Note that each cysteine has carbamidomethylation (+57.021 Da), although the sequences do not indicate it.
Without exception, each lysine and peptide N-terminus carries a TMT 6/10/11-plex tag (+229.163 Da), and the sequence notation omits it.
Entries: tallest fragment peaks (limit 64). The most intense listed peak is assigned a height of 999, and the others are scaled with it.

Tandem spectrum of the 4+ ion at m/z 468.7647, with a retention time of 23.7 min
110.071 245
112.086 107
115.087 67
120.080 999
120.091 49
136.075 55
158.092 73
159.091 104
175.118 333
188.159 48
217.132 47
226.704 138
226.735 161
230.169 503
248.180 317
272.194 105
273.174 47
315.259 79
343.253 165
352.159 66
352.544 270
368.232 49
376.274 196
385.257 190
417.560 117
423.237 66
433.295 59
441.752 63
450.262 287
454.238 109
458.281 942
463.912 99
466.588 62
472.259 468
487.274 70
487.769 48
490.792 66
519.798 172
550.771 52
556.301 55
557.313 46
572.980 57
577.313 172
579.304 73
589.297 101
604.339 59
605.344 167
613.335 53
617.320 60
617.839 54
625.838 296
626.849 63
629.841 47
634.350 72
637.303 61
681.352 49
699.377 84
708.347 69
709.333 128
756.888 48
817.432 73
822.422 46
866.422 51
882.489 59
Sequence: LDFPDRPFNRPLR
Match probability: 99%
Other candidates: none
Molecular formula: C83[13C]4H135N24[15N]O21; Calculated mass: 1871.0369 Da; Precursor mass error: -3.8 ppm; Explained intensity: 63%; Cleavages seen: 7 of 12; Observed mass: 1871.030 Da
Peak labels:
mz,ion
175.118,y1
385.257,y3
450.262,y7(2+)
352.544,y8(3+)
634.350,y10(2+)
423.237,y10(3+)
472.259,y11(3+)
343.253,b1
458.281,b2
605.344,b3
817.432,b5
158.092,y1-NH3
368.232,y3-NH3
882.489,y7-NH3
441.752,y7-NH3(2+)
519.798,y8-NH3(2+)
577.313,y9-NH3(2+)
625.838,y10-NH3(2+)
699.377,y11-NH3(2+)
756.888,y12-NH3(2+)
315.259,a1
112.086,imm. R-NH3
120.080,imm. F
230.169,cleaved tag

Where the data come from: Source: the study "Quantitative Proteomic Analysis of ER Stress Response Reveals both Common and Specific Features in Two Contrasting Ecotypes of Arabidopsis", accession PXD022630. Sample source (organism): Arabidopsis thaliana. Conditions of this sample: material: whole seedlings. For digestion, trypsin was used. Instrument: Q Exactive, HCD.